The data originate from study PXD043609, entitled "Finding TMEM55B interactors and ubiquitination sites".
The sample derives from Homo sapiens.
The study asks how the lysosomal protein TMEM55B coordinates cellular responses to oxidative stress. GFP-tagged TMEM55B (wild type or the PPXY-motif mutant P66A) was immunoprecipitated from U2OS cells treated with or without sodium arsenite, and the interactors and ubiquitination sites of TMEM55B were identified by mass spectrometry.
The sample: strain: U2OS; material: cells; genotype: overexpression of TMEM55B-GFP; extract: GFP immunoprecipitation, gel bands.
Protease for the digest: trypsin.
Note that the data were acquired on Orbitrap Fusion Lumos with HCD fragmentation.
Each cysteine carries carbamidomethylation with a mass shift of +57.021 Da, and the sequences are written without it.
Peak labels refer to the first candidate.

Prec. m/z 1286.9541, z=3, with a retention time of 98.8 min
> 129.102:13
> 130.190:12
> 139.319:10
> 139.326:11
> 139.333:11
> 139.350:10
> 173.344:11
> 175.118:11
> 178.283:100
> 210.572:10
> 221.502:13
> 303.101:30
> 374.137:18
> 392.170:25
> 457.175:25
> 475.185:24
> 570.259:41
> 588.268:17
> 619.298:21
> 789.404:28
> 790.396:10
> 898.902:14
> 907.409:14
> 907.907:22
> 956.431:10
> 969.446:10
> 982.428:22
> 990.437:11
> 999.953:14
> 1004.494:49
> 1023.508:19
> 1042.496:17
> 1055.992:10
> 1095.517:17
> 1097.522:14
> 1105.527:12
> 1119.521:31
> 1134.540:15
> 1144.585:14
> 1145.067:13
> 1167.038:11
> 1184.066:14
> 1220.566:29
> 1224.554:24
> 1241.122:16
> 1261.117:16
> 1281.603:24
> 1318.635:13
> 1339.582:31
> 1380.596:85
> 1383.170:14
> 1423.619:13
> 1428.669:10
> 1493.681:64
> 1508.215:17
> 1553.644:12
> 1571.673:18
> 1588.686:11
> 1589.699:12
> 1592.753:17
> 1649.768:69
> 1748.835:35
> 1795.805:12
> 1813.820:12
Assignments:
y1	175.118
b2	303.101
b3	374.137
y3	392.170
b4-H2O	457.175
b4	475.185
b5-H2O	570.259
b5	588.268
y5	619.298
y7	789.404
b15-NH3(2+)	898.902
b15(2+)	907.409
b15(2+) iso1	907.907
b8	982.428
b17-H2O(2+)	990.437
y9	1004.494
y19(2+)	1023.508
b18(2+)	1055.992
b9	1095.517
b19(2+)	1105.527
y10	1119.521
y21(2+)	1144.585
y11	1220.566
b10	1224.554
b11	1339.582
y12	1380.596
y13	1493.681
b13	1571.673
y14	1592.753
y15	1649.768
y16	1748.835
b15-H2O	1795.805
b15	1813.820
Top candidate: (ac)-MEATLEQHLEDTMKNPSIVGVLCTDSQGLNLGCR [90%]
Modifications: acetylation on the N-terminus
Monoisotopic mass: 3857.8056 Da
Share of listed intensity explained: 64%
Cleavages seen: 22 of 33
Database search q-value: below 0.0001
Protein match: Ragulator complex protein LAMTOR5 (LAMTOR5, O43504)
Observed mass: 3857.840 Da